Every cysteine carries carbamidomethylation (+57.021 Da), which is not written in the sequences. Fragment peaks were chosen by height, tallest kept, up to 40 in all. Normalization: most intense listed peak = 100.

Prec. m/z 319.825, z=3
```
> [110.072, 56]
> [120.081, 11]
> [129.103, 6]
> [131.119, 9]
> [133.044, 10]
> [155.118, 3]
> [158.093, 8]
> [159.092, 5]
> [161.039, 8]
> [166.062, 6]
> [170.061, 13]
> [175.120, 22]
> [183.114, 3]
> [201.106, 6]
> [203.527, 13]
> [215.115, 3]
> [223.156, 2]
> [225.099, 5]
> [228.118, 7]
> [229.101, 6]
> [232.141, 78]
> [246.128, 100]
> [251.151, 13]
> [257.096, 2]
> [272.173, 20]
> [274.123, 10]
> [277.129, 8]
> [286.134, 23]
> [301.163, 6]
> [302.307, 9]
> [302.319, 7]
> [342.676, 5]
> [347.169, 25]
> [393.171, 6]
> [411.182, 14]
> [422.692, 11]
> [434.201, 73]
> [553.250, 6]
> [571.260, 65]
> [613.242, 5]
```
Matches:
* ICIHSN[Deamidated]GR	99%
PTMs: deamidation on N6
Calculated monoisotopic mass: 956.4498 Da
Explained intensity: 78%
Bond coverage: 7 of 7
Protein: Cathepsin B (CTSB, P07688)
Residues whose order the peaks leave open: none
Peaks accounted for: a_2 = 246.13 | y_2 = 232.14 | y_4 = 434.20 | y_5 = 571.26 | immonium H = 110.07 | y_3 = 347.17 | y_5++ = 286.13 | y_1 = 175.12 | int(CIH) = 411.18 | int(IH) = 251.15 | y_7++ = 422.69 | immonium C(cam) = 133.04 | b_2 = 274.12 | y_1-NH3 = 158.09 | y_5-H2O++ = 277.13 | y_5-H2O = 553.25 | int(HS) = 225.10 | y_6++ = 342.68 | y_2-NH3 = 215.12 | int(IH-CO) = 223.16

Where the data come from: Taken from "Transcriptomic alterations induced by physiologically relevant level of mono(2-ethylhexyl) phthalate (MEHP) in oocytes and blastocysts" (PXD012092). Biological source: Bos taurus. Sample details: material: in vitro matured oocytes (pool of 200). Peptides were generated by digestion with trypsin. Instrument: Q Exactive.